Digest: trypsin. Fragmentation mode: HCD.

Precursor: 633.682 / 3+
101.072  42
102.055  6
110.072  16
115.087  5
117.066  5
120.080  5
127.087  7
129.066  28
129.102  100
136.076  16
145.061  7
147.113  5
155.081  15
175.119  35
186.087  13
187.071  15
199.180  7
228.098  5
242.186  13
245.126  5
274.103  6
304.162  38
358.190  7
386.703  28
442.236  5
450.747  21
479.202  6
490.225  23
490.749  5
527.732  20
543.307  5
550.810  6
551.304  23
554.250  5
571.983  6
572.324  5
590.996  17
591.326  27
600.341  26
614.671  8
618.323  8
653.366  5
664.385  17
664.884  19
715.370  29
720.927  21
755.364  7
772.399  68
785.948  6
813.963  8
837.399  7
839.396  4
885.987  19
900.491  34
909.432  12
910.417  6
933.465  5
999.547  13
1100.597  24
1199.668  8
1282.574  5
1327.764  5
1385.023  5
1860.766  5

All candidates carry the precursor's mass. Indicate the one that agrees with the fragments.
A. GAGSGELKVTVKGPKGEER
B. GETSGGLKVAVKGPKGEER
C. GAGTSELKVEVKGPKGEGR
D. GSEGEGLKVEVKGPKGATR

The answer is A.

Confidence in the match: secure
Assigned peaks: [(175.119, "y1"), (304.162, "y2"), (490.225, "y4"), (618.323, "y5"), (715.370, "y6"), (358.190, "y6++"), (772.399, "y7"), (386.703, "y7++"), (1100.597, "y10"), (550.810, "y10++"), (1199.668, "y11"), (600.341, "y11++"), (1327.764, "y12"), (664.385, "y12++"), (720.927, "y13++"), (813.963, "y15++"), (885.987, "y17++"), (590.996, "y17+++"), (614.671, "y18+++"), (129.066, "b2"), (186.087, "b3"), (900.491, "b10"), (450.747, "b10++"), (999.547, "b11"), (755.364, "y7-NH3"), (591.326, "y11-H2O++"), (554.250, "b7-H2O"), (442.236, "b10-NH3++"), (101.072, "a2"), (117.066, "int GS-CO"), (127.087, "int GP-CO"), (145.061, "int GS"), (155.081, "int GP"), (187.071, "int GE"), (242.186, "int LK"), (274.103, "int SGE"), (102.055, "Imm-E"), (664.884, "y12++ 13C")]